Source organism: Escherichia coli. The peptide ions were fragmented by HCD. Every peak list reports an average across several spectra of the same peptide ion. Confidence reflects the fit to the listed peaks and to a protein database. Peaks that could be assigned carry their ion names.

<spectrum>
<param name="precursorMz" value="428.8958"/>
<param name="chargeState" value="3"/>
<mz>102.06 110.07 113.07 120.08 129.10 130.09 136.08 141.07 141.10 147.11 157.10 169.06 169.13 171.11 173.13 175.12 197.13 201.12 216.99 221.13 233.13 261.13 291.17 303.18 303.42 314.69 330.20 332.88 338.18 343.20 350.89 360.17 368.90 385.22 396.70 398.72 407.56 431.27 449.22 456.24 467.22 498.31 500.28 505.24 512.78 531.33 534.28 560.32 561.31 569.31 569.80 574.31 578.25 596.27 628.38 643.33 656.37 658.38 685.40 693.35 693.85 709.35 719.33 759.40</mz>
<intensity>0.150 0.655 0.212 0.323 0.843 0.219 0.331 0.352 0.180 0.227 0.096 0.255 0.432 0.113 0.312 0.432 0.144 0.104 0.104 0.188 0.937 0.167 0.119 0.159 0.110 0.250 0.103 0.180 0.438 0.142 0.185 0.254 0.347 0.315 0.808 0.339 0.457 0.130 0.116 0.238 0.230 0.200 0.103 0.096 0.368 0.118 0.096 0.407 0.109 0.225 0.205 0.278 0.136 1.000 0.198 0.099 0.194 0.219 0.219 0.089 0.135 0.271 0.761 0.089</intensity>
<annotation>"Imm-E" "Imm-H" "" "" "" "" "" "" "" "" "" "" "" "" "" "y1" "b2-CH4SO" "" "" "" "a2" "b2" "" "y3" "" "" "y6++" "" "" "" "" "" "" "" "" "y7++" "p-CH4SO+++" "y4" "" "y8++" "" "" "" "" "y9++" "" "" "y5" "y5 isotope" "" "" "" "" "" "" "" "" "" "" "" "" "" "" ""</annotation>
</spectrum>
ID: M[Oxidation]LIDHVEKGAR
Conf.: 0.99
Other contenders: none
Mods: oxidation on M1
Elemental formula: C54H93N17O17S
Explained intensity: 28%
Bonds covered: 8 of 10
Protein: Glucose-1-phosphate adenylyltransferase (glgC, P0A6V1)
Location: 152-162
Residues the ladder does not order: M1-L2, G9-A10